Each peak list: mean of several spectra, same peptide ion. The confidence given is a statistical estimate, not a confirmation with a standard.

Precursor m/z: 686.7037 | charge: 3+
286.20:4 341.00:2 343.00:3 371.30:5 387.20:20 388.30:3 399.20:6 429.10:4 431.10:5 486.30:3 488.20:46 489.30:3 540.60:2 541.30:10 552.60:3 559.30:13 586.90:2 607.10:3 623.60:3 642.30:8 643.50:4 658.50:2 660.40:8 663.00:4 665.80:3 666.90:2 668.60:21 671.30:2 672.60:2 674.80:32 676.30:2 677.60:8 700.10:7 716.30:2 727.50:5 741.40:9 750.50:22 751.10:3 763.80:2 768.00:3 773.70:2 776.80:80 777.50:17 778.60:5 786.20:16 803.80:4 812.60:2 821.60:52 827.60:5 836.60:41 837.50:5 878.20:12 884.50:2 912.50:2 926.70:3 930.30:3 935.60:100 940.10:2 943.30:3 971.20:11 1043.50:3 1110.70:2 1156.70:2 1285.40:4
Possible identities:
  VADISTETIILELTATPDR, 99%
Monoisotopic mass: 2057.0892 Da; Share of listed intensity explained: 71%; Protein match: Probable acetolactate synthase small subunit (SPBC14C8.04, O60086); Position in protein: 220-238; Organism: Schizosaccharomyces pombe; Order not shown by the fragments: V1-D3, T6-E7, T8-I10, E12-L13, P17-R19
Peak assignments: 935.60 -> y17-H2O++; 776.80 -> b15-H2O++; 821.60 -> y15-H2O++; 488.20 -> y4; 836.60 -> b16++; 750.50 -> b14++; 387.20 -> y3; 786.20 -> b15++; 559.30 -> y5; 878.20 -> y16-H2O++; 971.20 -> y18-H2O++; 541.30 -> y5-H2O; 741.40 -> b14-H2O++; 660.40 -> y6; 642.30 -> y6-H2O; 399.20 -> b4; 286.20 -> b3; 1043.50 -> b10; 489.30 -> y4 13C; 486.30 -> b5; 388.30 -> y3 13C; 912.50 -> b9-H2O; 716.30 -> b7; 1156.70 -> b11

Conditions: The analysed material came from Schizosaccharomyces pombe. How were the ions fragmented? By CID. Fragment m/z values are accurate only to about 0.5.